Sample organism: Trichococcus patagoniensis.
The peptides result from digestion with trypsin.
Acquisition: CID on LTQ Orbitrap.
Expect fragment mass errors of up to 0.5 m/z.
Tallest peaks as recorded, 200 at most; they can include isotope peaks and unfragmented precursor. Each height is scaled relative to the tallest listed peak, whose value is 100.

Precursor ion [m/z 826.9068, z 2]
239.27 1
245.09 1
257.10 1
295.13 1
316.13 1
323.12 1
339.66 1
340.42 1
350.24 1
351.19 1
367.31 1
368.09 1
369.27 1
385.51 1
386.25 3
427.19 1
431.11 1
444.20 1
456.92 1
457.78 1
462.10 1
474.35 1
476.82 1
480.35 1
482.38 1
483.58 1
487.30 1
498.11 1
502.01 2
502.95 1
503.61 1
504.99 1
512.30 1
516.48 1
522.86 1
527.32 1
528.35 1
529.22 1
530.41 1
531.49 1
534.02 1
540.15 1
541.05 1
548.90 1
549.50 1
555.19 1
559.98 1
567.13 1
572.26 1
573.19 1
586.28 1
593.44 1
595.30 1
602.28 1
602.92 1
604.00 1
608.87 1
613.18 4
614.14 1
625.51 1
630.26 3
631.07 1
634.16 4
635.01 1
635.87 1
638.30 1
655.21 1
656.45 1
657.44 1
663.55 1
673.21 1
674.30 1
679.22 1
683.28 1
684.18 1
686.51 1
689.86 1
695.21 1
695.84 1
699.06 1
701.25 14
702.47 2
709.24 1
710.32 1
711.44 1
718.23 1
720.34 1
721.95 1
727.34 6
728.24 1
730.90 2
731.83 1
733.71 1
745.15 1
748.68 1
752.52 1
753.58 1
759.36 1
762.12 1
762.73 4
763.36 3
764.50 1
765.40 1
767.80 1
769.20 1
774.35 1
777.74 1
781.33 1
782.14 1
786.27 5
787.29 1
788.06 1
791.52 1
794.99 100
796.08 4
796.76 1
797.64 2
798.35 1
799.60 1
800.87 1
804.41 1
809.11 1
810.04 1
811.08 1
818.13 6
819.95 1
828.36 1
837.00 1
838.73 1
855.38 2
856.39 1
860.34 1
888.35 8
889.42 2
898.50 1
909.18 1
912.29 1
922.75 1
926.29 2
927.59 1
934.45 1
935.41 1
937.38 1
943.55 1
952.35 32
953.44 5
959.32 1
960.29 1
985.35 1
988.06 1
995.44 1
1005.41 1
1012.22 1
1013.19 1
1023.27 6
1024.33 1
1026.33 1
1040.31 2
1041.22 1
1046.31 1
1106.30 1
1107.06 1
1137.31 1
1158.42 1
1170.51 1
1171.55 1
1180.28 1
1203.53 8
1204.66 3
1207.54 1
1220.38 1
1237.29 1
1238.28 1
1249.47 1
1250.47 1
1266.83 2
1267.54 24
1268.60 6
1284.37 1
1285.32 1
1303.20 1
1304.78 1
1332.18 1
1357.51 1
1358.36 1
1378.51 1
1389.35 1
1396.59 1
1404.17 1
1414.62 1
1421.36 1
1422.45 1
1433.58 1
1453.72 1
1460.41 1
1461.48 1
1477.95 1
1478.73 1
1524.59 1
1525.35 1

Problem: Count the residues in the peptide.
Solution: Residue count: 16.

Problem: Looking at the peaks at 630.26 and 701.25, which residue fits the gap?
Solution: Delta = 70.99; match: alanine (A) (residue mass 71.04).

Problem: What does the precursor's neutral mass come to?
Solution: First m/z − 1.00728, then × 2: 1651.799 Da.

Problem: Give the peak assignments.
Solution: 952.35 [y9], 1267.54 [y12], 762.73 [y15^2], 386.25 [b4], 630.26 [b6], 701.25 [b7], 1040.31 [b11], 631.07 [b6 iso1], 953.44 [y9 iso1], 1041.22 [b11 iso1], 1268.60 [y12 iso1]

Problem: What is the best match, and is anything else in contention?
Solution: KAGEPFAPGANPM[Oxidation]HGR (confidence 0.99)

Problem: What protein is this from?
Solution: Formate acetyltransferase (C8U37_10827, A0A2T5IKY9), residues 612 to 627.

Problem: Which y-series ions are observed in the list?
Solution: y9, y12 and y15.